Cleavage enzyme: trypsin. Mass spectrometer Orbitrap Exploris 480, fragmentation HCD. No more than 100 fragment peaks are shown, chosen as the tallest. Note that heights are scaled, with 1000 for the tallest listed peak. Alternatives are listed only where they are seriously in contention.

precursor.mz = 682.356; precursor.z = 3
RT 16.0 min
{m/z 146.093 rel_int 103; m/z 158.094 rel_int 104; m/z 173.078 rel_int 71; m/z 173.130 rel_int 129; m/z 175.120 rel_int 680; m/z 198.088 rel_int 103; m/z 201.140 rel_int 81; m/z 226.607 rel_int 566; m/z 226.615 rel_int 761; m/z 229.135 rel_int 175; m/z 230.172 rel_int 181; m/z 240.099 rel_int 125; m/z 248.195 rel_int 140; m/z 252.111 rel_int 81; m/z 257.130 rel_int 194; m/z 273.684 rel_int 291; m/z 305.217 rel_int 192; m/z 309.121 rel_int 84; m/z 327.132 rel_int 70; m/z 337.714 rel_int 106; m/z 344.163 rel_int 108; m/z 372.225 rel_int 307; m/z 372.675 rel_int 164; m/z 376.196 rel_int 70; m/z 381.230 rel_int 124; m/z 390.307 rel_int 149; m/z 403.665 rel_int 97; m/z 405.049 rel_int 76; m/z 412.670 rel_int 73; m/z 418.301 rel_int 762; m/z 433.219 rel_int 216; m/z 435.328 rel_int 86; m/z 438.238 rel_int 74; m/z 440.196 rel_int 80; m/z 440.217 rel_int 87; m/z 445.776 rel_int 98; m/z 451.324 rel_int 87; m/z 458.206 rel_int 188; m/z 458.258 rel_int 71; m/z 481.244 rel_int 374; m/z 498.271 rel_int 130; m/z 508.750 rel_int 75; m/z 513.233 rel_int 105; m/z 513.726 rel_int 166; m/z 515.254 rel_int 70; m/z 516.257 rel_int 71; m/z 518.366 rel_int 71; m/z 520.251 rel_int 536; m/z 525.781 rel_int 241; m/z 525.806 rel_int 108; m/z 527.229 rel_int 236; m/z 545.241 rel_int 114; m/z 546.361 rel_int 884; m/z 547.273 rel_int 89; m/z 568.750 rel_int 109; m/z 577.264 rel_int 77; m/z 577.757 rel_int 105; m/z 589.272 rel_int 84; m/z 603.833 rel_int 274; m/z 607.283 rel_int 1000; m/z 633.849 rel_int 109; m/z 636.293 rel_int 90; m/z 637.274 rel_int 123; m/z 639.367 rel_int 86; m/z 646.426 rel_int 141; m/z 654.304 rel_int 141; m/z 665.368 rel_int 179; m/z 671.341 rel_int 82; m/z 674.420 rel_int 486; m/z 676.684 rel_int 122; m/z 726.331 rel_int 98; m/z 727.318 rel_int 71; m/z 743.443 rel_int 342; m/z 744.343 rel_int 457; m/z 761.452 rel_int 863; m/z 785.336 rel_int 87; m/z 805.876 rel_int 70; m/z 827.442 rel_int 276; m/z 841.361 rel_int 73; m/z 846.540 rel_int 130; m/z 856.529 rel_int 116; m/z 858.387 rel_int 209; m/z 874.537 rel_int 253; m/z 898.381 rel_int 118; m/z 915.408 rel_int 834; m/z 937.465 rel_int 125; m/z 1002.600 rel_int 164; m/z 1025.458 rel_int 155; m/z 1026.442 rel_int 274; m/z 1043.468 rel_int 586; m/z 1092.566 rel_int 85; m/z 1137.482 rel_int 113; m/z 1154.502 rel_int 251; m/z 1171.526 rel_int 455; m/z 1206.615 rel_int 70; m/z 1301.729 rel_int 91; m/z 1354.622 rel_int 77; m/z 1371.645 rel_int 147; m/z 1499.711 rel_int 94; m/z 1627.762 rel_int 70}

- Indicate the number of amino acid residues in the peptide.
  It has 16 residues.

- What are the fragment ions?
  - y1 +R, 175.120
- y3 +SN, 376.196
- y4 +G, 433.219
- y5 +S, 520.251
- y6 +S, 607.283
- y7 +H, 744.343
- y7^2+, 372.675
- y8 +N, 858.387
- y9 +G, 915.408
- y9^2+, 458.206
- y10 +Q, 1043.468
- y11 +Q, 1171.526
- y13 +SL, 1371.645
- y14 +Q, 1499.711
- y15 +Q, 1627.762
- b1 +(+304.21)-L, 418.301
- b2 +Q, 546.361
- b3 +Q, 674.420
- b4 +S, 761.452
- b5 +L, 874.537
- b6 +Q, 1002.600
- b9 +QGN, 1301.729
- y1-17, 158.094
- y6-18, 589.272
- y7-18, 726.331
- y7-17, 727.318
- y8-17, 841.361
- y9-17, 898.381
- y10-18, 1025.458
- y10-17, 1026.442
- y10-18^2+, 513.233
- y10-17^2+, 513.726
- y11-17, 1154.502
- y11-18^2+, 577.264
- y11-17^2+, 577.757
- y13-17, 1354.622
- y15-17^2+, 805.876
- b4-18, 743.443
- b5-18, 856.529
- a1, 390.307
- a2, 518.366
- a3, 646.426
- a5, 846.540
- precursor-17^3+, 676.684
- internal NH, 252.111
- intact tag, 305.217

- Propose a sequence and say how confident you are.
  (+304.21)-LQQSLQQGNHSSGSNR [very strong, 99%]

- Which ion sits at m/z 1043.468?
  m/z 1043.468 represents y10, namely the last 10 residues (QGNHSSGSNR), charge 1+.

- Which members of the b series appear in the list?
  b1, b2, b3, b4, b5, b6 and b9.

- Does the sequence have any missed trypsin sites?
  No.